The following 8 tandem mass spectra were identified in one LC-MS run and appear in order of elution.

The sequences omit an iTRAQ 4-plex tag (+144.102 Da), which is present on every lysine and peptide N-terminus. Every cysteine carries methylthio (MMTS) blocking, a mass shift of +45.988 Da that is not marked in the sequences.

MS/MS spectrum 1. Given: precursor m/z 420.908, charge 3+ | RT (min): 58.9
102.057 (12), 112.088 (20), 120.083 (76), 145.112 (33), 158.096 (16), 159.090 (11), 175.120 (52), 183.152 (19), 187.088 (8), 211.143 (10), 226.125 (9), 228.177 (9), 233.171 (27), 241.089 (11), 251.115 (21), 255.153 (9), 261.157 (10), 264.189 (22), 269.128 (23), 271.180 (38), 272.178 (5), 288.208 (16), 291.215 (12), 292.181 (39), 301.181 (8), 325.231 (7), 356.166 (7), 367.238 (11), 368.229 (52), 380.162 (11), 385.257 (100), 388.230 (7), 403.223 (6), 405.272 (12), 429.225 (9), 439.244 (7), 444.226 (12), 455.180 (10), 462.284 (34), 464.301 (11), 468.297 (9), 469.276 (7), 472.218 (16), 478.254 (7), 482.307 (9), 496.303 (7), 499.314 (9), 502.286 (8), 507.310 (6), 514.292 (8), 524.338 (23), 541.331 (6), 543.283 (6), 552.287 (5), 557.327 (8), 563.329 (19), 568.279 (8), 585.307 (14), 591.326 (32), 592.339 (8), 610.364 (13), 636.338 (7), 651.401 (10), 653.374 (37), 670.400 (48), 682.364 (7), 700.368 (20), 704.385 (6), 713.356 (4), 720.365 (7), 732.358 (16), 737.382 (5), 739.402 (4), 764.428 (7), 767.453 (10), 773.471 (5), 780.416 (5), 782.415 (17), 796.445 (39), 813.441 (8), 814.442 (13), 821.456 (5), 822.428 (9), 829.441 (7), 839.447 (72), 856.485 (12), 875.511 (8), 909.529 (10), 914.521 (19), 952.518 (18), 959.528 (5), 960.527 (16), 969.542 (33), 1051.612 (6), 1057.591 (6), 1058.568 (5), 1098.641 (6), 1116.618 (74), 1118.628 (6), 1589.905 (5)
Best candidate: FLGEERPLR, very strong
Modified residues: only the fixed ones
Intensity explained: 47%
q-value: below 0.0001
Residues whose order the peaks leave open: L2-G3
Marked peaks: 112.09: imm. R-NH3, 120.08: imm. F, 175.12: y1, 211.14: PL internal, 271.18: y4++, 288.21: y2, 292.18: b1, 368.23: y3-NH3, 385.26: y3, 462.28: b3, 472.22: GEER internal, 478.25: b7-H2O++, 524.34: y4-NH3, 563.33: a4, 591.33: b4, 653.37: y5-NH3, 670.40: y5, 720.37: b5, 782.42: y6-NH3, 839.45: y7-NH3, 952.52: y8-NH3, 969.54: y8

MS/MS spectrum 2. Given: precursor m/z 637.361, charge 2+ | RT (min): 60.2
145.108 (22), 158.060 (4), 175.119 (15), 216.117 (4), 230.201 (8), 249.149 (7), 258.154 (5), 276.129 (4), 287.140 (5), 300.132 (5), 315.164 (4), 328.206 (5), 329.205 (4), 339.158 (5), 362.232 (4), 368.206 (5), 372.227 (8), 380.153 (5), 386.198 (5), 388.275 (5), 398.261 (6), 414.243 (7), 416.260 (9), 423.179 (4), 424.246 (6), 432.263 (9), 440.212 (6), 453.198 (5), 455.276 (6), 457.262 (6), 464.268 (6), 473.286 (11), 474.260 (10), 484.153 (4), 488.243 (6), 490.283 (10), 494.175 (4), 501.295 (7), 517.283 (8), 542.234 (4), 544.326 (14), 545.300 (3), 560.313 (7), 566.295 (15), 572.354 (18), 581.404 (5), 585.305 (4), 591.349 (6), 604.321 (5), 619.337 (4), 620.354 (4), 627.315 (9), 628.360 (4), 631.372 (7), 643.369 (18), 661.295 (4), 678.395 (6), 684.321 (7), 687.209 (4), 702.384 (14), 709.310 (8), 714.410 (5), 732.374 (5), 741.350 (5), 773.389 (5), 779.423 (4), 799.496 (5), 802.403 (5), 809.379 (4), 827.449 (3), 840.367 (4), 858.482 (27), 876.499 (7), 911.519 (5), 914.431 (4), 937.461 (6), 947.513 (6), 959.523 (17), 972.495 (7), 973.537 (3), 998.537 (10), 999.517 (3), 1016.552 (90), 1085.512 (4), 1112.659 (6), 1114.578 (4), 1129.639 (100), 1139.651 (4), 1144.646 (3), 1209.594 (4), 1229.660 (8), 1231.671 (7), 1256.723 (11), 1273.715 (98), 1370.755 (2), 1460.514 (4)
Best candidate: IGTGVAAQSLGR, very strong
Modified residues: only the fixed ones
Intensity explained: 32%
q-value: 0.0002
Residues whose order the peaks leave open: S9-G11
Marked peaks: 145.11: tag ion, 175.12: y1, 230.20: a1, 315.16: GTGV internal, 388.28: a3, 414.24: y4-H2O, 416.26: b3, 432.26: y4, 455.28: b4-H2O, 473.29: b4, 560.31: y5, 572.35: b5, 628.36: prec-H2O++, 702.38: y7, 858.48: y9, 911.52: b9-H2O, 959.52: y10, 998.54: y11-H2O, 999.52: y11-NH3, 1016.55: y11

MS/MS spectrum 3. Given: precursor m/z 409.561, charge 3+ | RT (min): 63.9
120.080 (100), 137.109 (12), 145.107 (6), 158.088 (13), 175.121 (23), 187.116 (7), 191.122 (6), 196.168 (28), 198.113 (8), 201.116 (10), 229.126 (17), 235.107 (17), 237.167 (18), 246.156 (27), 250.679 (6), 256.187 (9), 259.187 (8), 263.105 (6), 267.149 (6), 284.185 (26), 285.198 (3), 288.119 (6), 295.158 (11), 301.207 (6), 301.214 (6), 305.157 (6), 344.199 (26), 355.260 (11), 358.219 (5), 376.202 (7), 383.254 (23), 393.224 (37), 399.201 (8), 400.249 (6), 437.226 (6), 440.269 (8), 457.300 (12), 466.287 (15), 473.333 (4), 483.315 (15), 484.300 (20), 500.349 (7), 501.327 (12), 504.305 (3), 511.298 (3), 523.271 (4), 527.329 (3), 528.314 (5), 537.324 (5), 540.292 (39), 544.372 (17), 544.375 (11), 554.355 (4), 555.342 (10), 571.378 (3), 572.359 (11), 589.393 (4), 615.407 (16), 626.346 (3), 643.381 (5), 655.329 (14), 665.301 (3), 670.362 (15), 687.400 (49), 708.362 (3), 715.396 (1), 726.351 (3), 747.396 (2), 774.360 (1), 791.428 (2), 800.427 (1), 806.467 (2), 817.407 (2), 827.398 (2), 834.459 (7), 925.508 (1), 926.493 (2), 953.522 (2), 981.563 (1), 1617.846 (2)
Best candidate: RVTADFFAR, very strong
Modified residues: only the fixed ones
Intensity explained: 60%
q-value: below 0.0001
Residues whose order the peaks leave open: none
Marked peaks: 120.08: imm. F, 175.12: y1, 229.13: y2-NH3, 235.11: DF-CO internal, 246.16: y2, 263.11: DF internal, 288.12: TAD internal, 301.21: b1, 344.20: b5++, 376.20: y3-NH3, 383.25: b2-NH3, 393.22: y3, 473.33: a3, 483.32: b3-H2O, 484.30: b3-NH3, 501.33: b3, 523.27: y4-NH3, 540.29: y4, 544.37: a4, 554.36: b4-H2O, 555.34: b4-NH3, 572.36: b4, 655.33: y5, 670.36: b5-NH3, 687.40: b5, 726.35: y6, 806.47: a6, 827.40: y7, 834.46: b6

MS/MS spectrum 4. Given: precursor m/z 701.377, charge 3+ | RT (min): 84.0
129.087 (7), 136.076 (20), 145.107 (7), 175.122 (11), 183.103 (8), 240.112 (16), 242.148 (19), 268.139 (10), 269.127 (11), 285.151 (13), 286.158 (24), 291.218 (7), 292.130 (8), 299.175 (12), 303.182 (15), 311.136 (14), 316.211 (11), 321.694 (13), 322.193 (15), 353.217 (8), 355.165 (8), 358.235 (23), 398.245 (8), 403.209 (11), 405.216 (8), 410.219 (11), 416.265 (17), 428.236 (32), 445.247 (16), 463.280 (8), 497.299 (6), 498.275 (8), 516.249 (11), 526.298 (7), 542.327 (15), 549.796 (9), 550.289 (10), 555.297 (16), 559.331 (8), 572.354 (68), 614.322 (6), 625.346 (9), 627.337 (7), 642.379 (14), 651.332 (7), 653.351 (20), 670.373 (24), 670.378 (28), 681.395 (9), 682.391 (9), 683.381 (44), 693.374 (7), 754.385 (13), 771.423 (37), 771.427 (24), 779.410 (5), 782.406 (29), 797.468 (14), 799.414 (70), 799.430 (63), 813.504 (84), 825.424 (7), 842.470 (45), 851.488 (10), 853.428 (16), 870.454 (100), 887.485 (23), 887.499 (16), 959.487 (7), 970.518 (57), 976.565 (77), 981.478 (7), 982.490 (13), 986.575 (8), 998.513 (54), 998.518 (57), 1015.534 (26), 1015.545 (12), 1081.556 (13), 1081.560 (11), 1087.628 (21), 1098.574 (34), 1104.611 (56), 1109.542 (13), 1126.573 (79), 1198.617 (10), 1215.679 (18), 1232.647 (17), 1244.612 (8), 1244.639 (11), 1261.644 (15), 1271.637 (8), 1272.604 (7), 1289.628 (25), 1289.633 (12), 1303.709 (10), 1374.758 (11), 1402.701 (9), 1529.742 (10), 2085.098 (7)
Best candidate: GRSPQEAQQYLQGVIQR, very strong
Modified residues: only the fixed ones
Intensity explained: 55%
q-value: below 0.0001
Residues whose order the peaks leave open: G1-R2, S3-P4, G13-V14
Marked peaks: 136.08: imm. Y, 175.12: y1, 242.15: LQ internal, 292.13: QY internal, 303.18: y2, 358.24: b2, 405.22: QYL internal, 416.27: y3, 428.24: b3-NH3, 542.33: b4, 572.35: y5, 642.38: a5, 653.35: b5-NH3, 670.37: b5, 683.38: y6-NH3, 771.42: a6, 782.41: b6-NH3, 799.41: b6, 813.50: y7, 853.43: b7-NH3, 870.45: b7, 970.52: a8, 976.57: y8, 981.48: b8-NH3, 998.51: b8, 1098.57: a9, 1104.61: y9, 1109.54: b9-NH3, 1126.57: b9, 1261.64: a10, 1271.64: b10-H2O, 1272.60: b10-NH3, 1289.63: b10, 1303.71: y11, 1402.70: b11

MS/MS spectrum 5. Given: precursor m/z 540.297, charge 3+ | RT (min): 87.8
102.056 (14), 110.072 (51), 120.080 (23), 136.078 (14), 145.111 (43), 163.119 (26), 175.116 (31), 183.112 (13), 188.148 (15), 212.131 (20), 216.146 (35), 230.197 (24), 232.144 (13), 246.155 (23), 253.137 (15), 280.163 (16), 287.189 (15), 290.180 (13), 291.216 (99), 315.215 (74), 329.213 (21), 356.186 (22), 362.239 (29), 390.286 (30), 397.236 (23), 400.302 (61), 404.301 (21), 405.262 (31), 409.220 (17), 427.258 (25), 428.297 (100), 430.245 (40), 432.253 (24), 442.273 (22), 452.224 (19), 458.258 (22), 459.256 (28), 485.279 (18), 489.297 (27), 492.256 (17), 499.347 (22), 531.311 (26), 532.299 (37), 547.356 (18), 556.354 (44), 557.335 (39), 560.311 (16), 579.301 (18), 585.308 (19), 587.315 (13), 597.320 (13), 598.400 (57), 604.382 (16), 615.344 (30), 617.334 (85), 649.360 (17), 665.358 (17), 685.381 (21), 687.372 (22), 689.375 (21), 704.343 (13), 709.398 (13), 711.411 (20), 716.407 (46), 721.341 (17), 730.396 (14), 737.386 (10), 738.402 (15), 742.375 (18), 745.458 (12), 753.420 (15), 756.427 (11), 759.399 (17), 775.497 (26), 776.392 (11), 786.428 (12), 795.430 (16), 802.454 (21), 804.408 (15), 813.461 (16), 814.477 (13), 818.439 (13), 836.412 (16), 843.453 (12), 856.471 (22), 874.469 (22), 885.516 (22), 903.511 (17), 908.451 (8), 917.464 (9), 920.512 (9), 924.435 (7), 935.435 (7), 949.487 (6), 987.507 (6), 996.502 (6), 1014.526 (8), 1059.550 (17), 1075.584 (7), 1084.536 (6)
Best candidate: IGILGM[Oxidation]GTVGQGTVR, very strong
Modified residues: oxidation on M6
Intensity explained: 26%
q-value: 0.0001
Residues whose order the peaks leave open: I1-G2, L4-G5, G12-V14
Marked peaks: 175.12: y1, 230.20: a1, 315.22: b2, 400.30: a3, 428.30: b3, 432.25: y4, 560.31: y5, 598.40: b5, 617.33: y6, 716.41: y7, 802.45: b7, 856.47: y9-H2O, 874.47: y9, 903.51: b8, 1014.53: y11-CH4SO

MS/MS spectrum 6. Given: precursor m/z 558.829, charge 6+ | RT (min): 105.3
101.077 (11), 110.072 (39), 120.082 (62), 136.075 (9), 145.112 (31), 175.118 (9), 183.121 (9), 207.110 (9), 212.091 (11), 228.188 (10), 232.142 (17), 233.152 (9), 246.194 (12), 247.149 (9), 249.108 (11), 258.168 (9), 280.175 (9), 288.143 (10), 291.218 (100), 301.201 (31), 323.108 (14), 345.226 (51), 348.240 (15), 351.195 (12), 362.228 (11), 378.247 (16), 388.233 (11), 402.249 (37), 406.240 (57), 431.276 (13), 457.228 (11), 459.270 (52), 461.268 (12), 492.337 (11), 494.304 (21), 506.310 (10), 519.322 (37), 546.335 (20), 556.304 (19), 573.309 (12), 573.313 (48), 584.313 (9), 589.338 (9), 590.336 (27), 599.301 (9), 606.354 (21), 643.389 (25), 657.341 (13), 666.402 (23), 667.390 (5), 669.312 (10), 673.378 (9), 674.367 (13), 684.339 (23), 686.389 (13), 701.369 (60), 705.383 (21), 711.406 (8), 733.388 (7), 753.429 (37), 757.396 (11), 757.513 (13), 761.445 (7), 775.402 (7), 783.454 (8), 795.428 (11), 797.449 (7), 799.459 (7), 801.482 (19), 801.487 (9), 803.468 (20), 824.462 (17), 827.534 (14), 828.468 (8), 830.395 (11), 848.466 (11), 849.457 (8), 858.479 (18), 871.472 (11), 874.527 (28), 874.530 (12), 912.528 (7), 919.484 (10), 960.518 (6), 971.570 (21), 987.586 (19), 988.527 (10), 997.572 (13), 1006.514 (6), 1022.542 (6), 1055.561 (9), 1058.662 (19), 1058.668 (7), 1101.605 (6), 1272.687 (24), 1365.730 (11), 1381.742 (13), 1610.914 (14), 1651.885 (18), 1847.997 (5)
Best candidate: ATKVDALAIAIGTSHGAYKFTRPPTGK, strong
Modified residues: only the fixed ones
Intensity explained: 24%
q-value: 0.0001
Residues whose order the peaks leave open: A1-D5, I9-H15, G16-R22, P24-T25
Marked peaks: 110.07: imm. H, 120.08: imm. F, 136.08: imm. Y, 291.22: y1, 348.24: y2, 402.25: b5++, 431.28: y3-H2O, 494.30: b7++, 546.34: y4, 643.39: y5, 797.45: y12-NH3++, 874.53: b6, 988.53: y16-NH3++, 1058.66: b8, 1610.91: y12

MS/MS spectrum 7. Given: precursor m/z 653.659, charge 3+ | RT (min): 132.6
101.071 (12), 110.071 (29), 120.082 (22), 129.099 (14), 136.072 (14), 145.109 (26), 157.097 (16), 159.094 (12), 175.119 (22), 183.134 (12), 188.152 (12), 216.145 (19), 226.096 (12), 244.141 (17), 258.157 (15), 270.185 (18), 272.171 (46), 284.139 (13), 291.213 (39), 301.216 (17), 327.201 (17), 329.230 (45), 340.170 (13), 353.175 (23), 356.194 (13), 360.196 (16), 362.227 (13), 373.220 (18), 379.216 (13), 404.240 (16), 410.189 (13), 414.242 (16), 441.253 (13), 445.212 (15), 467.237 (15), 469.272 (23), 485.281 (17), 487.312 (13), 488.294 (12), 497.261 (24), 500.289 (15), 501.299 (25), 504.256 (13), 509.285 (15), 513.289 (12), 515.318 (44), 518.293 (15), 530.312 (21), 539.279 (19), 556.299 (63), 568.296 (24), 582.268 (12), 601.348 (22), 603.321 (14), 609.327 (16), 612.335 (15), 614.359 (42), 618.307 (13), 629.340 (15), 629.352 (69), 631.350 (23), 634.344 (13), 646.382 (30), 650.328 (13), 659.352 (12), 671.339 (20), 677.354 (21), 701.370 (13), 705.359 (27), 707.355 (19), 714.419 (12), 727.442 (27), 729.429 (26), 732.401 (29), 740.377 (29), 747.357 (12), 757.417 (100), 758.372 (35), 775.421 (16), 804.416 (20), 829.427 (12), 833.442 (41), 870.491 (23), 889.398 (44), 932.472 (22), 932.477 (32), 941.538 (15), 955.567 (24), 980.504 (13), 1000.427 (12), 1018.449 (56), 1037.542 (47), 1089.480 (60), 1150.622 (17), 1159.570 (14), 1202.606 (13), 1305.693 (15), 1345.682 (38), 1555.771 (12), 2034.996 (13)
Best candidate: ALWNQLAEMSDFHPR, very strong
Modified residues: only the fixed ones
Intensity explained: 40%
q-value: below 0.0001
Residues whose order the peaks leave open: F12-H13
Marked peaks: 101.07: imm. Q, 110.07: imm. H, 120.08: imm. F, 145.11: tag ion, 159.09: imm. W, 175.12: y1, 188.15: a1, 216.15: b1, 272.17: y2, 329.23: b2, 356.19: NQL internal, 445.21: LAEM internal, 487.31: a3, 515.32: b3, 539.28: y4-NH3, 556.30: y4, 612.34: b4-NH3, 629.35: b4, 671.34: y5, 740.38: b5-NH3, 757.42: b5, 758.37: y6, 870.49: b6, 889.40: y7, 941.54: b7, 1000.43: y8-H2O, 1018.45: y8, 1089.48: y9

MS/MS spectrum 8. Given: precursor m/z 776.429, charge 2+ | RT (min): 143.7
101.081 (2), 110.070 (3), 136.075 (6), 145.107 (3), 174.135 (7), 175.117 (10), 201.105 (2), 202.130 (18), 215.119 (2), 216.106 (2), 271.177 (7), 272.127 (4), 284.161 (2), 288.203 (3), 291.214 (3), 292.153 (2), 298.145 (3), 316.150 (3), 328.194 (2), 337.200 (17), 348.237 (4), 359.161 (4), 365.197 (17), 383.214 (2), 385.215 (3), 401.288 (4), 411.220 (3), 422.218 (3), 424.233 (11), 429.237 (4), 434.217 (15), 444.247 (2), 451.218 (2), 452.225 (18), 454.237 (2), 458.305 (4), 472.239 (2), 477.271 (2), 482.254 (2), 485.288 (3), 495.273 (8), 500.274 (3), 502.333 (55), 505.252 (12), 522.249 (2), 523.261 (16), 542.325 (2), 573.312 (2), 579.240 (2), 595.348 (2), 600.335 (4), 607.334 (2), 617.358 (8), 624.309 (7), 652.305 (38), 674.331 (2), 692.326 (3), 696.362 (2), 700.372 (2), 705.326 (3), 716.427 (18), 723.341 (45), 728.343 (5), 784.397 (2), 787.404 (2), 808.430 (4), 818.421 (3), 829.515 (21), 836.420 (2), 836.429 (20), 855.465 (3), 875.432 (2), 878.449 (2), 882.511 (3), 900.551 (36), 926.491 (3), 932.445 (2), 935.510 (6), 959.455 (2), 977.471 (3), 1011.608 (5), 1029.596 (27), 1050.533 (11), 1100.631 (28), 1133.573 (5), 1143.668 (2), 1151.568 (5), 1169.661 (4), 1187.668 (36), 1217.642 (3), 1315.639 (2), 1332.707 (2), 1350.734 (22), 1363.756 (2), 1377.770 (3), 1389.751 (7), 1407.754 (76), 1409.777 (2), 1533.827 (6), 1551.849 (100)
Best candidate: GYSAEAIVDTILR, very strong
Modified residues: only the fixed ones
Intensity explained: 74%
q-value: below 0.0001
Residues whose order the peaks leave open: none
Marked peaks: 136.08: imm. Y, 174.14: a1, 175.12: y1, 202.13: b1, 271.18: y2-NH3, 272.13: AEA internal, 288.20: y2, 316.15: VDT internal, 337.20: a2, 365.20: b2, 401.29: y3, 424.23: a3, 429.24: IVDT internal, 434.22: b3-H2O, 452.23: b3, 502.33: y4, 505.25: b4-H2O, 523.26: b4, 600.34: y5-NH3, 617.36: y5, 624.31: a5, 652.31: b5, 705.33: b6-H2O, 716.43: y6, 723.34: b6, 808.43: a7, 818.42: b7-H2O, 829.52: y7, 836.43: b7, 900.55: y8, 935.51: b8, 1029.60: y9, 1050.53: b9, 1100.63: y10, 1133.57: b10-H2O, 1151.57: b10, 1169.66: y11-H2O, 1187.67: y11, 1332.71: y12-H2O, 1350.73: y12, 1551.85: prec

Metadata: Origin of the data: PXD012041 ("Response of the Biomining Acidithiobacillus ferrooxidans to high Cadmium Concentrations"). The material is from Acidithiobacillus ferrooxidans ATCC 53993. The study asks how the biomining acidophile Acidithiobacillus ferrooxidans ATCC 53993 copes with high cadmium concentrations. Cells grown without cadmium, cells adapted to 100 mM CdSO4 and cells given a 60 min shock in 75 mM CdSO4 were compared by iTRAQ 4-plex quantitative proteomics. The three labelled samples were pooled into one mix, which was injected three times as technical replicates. Conditions of this sample: strain: ATCC 53993; material: cells; itraq mix: control (114), adapted to 100 mM CdSO4 (115), 60 min shock in 75 mM CdSO4 (116). The proteins underwent trypsin digestion. Spectra from TripleTOF 5600.